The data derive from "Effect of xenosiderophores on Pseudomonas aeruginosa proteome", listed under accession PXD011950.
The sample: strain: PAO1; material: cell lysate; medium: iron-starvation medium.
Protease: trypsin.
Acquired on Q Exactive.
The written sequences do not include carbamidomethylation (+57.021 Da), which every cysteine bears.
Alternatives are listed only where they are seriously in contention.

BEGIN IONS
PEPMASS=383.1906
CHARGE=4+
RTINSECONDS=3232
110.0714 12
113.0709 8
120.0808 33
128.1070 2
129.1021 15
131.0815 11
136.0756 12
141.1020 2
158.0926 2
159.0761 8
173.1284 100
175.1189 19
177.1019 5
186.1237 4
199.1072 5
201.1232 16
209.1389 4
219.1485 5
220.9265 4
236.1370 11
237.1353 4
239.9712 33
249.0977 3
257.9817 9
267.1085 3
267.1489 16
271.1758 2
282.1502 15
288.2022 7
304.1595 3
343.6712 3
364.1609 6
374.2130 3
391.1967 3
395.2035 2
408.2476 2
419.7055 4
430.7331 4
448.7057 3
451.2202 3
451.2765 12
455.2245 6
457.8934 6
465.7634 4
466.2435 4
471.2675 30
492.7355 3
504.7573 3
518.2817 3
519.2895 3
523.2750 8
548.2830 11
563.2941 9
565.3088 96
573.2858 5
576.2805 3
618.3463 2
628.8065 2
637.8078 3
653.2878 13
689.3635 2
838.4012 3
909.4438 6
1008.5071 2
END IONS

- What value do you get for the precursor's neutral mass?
  Evaluating 4 × (m/z − 1.00728) gives 1528.733 Da.

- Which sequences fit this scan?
  GTPEHVAGKSDFER, probability 99%

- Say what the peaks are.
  {"imm(H)": 110.0714, "imm(F)": 120.0808, "a2": 131.0815, "y1-NH3": 158.0926, "b2": 159.0761, "y1": 175.1189, "y2": 304.1595, "y12 4+": 343.6712, "internal-PEH": 364.1609, "y6 2+": 391.1967, "y7 2+": 419.7055, "y8 2+": 455.2245, "y12 3+": 457.8934, "y9 2+": 504.7573, "y10 2+": 573.2858, "y11-H2O 2+": 628.8065, "y11 2+": 637.8078, "y5": 653.2878, "y7": 838.4012, "y8": 909.4438, "y9": 1008.5071}